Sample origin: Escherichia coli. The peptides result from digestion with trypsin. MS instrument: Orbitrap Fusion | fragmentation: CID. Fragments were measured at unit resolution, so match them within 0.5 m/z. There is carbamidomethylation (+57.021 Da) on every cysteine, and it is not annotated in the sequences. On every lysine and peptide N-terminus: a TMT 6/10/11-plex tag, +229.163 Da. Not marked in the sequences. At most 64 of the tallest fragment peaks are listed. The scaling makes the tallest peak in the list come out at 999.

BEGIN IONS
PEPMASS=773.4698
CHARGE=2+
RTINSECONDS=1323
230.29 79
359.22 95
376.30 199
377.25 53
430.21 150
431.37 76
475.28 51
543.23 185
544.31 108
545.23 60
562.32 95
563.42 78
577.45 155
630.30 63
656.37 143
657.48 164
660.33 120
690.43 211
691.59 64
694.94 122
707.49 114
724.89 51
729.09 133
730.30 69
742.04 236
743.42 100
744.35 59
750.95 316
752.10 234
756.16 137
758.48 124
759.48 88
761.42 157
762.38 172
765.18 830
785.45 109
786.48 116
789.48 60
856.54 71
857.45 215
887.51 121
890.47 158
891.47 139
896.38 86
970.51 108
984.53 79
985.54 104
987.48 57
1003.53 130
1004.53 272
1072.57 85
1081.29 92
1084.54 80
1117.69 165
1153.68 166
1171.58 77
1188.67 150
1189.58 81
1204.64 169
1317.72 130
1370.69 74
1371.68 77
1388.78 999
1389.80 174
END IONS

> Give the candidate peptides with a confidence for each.
EAILEAQSVK (prob. 0.99)

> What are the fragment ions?
690.43 (y4) | 376.30 (y1) | 543.23 (b3) | 1153.68 (b9-17) | 890.47 (y6) | 761.42 (y5) | 430.21 (b2) | 656.37 (b4) | 1003.53 (y7) | 785.45 (b5) | 985.54 (y7-18) | 743.42 (y5-18) | 359.22 (b1 or y1-17) | 562.32 (y3) | 984.53 (b7) | 856.54 (b6) | 691.59 (y4 iso1) | 377.25 (y1 iso1) | 475.28 (y2)

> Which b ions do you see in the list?
b2, b3, b4, b5, b6 and b7.

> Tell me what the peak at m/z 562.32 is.
For m/z 562.32, the assignment is y3: the last 3 residues (SVK), charge 1+.

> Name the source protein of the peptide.
Transketolase 2 (tktB, P33570), residues 225 to 234.